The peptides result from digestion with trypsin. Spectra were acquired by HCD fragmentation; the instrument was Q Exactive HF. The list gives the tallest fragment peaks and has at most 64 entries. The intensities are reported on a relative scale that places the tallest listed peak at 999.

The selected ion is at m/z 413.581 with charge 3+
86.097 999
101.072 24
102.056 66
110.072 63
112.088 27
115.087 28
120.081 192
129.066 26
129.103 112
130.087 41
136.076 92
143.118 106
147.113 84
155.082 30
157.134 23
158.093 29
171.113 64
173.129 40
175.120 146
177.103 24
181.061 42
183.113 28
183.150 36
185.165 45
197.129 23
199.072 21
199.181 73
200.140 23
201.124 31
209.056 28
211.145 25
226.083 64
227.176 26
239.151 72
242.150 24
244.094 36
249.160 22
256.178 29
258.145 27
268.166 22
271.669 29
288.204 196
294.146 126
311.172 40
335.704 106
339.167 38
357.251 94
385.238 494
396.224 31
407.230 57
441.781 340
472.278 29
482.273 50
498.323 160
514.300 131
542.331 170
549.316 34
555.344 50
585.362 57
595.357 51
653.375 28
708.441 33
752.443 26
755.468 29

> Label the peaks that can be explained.
y(1) = 175.12, y(2) = 288.20, y(4) = 514.30, y(5)^2 = 335.70, y(6)^2 = 385.24, y(7)^2 = 441.78, y(8)^2 = 498.32, y(9)^2 = 555.34, b(2) = 244.09, y(1)-NH3 = 158.09, y(5)-NH3 = 653.38, y(6)-NH3 = 752.44, b(2)-H2O = 226.08, b(3)-H2O = 339.17, a(1) = 102.06, internal-LL-CO = 199.18, internal-LL = 227.18, internal-VR = 256.18, internal-VRPE = 482.27, imm(L/I) = 86.10, imm(R-NH3) = 112.09

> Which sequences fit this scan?
  ENLLVRPEIR (high, 99%)

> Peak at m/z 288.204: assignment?
Peak m/z 288.204 -> y(2): the last 2 residues (IR), charge 1+.

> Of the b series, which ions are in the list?
b2.

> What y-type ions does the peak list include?
y1, y2, y4, y5, y6, y7, y8 and y9.

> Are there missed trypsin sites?
Count: 0.